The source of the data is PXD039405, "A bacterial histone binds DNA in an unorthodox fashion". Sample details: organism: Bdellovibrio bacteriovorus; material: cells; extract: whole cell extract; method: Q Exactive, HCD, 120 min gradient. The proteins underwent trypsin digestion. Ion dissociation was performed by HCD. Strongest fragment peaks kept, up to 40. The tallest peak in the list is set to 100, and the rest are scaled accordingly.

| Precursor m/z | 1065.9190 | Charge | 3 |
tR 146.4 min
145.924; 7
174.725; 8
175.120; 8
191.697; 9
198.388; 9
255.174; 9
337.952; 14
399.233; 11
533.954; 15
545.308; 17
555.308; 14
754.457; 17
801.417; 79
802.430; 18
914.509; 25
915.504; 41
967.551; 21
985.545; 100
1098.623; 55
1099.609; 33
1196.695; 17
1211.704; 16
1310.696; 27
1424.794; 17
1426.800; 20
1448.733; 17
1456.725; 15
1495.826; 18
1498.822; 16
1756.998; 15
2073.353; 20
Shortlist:
* RIEEIINVIDDIAFQTNLLALNAAVEAAR | 90%
Modified residues: none
Molecular formula: C141H235N39O45
Calculated mass: 3194.7299 Da
Error: +1.6 ppm
Share of listed intensity explained: 56%
Bonds covered: 12 of 28
Neutral mass: 3194.735 Da
Assignments: y10 985.545, y8 801.417, y11 1098.623, b11 1310.696, y9 914.509, b8 967.551, y14 1426.800, b6 754.457, y5 545.308, y12 1211.704, b3 399.233, y1 175.120